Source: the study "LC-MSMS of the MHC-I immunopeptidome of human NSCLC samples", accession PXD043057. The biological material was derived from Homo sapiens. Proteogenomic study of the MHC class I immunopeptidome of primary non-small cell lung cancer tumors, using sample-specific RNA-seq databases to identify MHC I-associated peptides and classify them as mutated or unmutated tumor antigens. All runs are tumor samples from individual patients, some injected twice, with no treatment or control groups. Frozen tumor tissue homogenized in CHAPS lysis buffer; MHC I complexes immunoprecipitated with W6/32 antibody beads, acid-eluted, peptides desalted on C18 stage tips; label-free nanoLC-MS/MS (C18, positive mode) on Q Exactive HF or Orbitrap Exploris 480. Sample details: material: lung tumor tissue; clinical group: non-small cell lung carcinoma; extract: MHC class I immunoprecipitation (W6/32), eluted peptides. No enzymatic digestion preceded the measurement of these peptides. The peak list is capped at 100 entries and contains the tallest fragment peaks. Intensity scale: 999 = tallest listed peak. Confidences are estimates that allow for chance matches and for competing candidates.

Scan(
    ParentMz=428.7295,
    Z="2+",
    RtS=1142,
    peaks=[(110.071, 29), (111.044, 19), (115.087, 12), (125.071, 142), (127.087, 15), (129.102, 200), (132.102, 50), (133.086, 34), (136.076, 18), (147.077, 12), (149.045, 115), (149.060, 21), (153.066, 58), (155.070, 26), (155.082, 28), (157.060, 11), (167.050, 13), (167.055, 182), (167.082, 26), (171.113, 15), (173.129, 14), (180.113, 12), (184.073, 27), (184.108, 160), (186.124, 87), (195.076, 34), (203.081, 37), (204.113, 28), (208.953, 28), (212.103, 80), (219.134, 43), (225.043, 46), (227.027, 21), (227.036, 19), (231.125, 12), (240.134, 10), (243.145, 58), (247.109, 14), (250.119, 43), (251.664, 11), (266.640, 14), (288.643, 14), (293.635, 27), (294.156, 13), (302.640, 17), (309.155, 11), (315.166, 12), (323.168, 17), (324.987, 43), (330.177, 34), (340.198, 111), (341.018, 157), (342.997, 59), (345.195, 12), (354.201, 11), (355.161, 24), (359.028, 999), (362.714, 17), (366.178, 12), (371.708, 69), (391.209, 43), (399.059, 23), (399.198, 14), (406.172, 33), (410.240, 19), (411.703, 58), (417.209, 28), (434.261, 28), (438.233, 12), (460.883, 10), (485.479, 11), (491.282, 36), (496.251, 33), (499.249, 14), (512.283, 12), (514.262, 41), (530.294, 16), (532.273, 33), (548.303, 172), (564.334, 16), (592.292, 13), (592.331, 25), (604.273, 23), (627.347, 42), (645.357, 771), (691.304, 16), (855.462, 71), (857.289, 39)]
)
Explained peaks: 132.102 (y1 +L) | 219.134 (y2 +S) | 434.261 (y4 +KS) | 491.282 (y5 +G) | 548.303 (y6 +G) | 645.357 (y7 +P) | 371.708 (y8^2 +P) | 212.103 (b2 +NP) | 309.155 (b3 +P) | 366.178 (b4 +G) | 530.294 (y6-H2O) | 627.347 (y7-H2O) | 195.076 (b2-NH3) | 406.172 (b5-NH3) | 184.108 (a2) | 243.145 (internal GGK) | 330.177 (internal GGKS) | 340.198 (internal PGGK) | 514.262 (internal PGGKSS)
Call: NPPGGKSSL
Assignment confidence: 0.50
Not ruled out: NPPGGKSSI, 0.50
The I/L forms fit the peaks equally well.
Precursor neutral mass: 855.444 Da